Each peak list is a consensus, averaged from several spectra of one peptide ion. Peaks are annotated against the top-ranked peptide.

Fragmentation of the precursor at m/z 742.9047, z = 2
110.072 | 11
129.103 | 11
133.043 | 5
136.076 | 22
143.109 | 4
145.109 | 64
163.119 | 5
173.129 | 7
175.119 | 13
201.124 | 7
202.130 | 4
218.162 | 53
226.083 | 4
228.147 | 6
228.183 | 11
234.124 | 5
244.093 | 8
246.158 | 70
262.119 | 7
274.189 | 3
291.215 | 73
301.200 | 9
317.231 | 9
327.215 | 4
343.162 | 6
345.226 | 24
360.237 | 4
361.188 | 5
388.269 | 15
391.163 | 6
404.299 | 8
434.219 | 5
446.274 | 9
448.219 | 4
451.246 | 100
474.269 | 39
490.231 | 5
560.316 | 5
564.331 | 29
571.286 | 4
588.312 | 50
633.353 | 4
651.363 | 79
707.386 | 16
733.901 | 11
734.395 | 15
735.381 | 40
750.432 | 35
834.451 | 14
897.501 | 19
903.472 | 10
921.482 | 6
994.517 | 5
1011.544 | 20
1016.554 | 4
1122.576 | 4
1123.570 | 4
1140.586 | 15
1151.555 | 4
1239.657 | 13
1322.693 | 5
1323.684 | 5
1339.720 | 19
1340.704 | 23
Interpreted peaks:
133.04	imm C(cam)
145.11	cleaved tag
173.13	internal SI-CO
201.12	internal SI
218.16	a1
226.08	internal EN-H2O
234.12	internal NF-CO
244.09	internal EN
246.16	b1
262.12	internal NF
274.19	y1-NH3
291.22	y1
317.23	a2
327.22	b2-H2O
343.16	internal VEN
345.23	b2
361.19	internal NFV
391.16	internal ENF
434.22	y2-NH3
446.27	a3
448.22	internal NFVS
451.25	y2
474.27	b3
490.23	internal VENF
560.32	a4
564.33	y3
571.29	b4-NH3
588.31	b4
633.35	y4-H2O
651.36	y4
707.39	a5
733.90	p-H2O(2+)
734.40	p-NH3(2+)
735.38	b5
750.43	y5
834.45	b6
897.50	y6
903.47	b7-H2O
921.48	b7
994.52	y7-NH3
1011.54	y7
1016.55	b8-H2O
1122.58	y8-H2O
1123.57	y8-NH3
1140.59	y8
1239.66	y9
Proposed peptide: [iTRAQ4plex]-TVENFVSIC[Carbamidomethyl]K[iTRAQ4plex] [99%]
Molecular formula: C60[13C]6H109N15[15N]2O19S

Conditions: organism=Plasmodium falciparum. Fragmentation used: HCD.